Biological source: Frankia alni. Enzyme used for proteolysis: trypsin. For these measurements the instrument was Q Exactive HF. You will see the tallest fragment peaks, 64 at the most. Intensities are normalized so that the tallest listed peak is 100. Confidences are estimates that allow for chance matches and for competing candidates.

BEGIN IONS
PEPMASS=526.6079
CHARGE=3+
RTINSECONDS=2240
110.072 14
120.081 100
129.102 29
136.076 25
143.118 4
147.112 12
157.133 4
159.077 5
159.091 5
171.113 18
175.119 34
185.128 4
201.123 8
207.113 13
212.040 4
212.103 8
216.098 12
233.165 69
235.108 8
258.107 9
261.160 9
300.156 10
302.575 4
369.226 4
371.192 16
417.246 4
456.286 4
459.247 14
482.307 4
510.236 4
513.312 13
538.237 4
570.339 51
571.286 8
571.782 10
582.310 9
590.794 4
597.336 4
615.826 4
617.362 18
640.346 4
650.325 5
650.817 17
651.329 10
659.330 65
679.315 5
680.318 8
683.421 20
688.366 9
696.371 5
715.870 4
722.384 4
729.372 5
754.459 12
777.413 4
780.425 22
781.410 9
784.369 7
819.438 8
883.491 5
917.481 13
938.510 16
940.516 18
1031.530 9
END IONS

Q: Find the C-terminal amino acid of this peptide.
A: Arginine, R.

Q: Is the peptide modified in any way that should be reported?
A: No, there is none to report.

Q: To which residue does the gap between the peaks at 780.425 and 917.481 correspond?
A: For a gap of 137.056, the match is histidine (H), with residue mass 137.059.

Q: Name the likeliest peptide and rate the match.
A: FISAQNHYSLLER (prob. 0.99)

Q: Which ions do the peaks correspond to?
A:
110.072,imm(H)
120.081,imm(F)
136.076,imm(Y)
159.077,SA internal
175.119,y1
201.123,IS internal
233.165,a2
261.160,b2
417.246,y3
459.247,y7^2
571.286,y9-H2O^2
571.782,y9-NH3^2
617.362,y5
650.325,y11-H2O^2
650.817,y11-NH3^2
659.330,y11^2
715.870,y12^2
780.425,y6
917.481,y7
1031.530,y8

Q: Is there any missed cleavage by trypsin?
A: Missed sites: 0.

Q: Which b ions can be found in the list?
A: b2.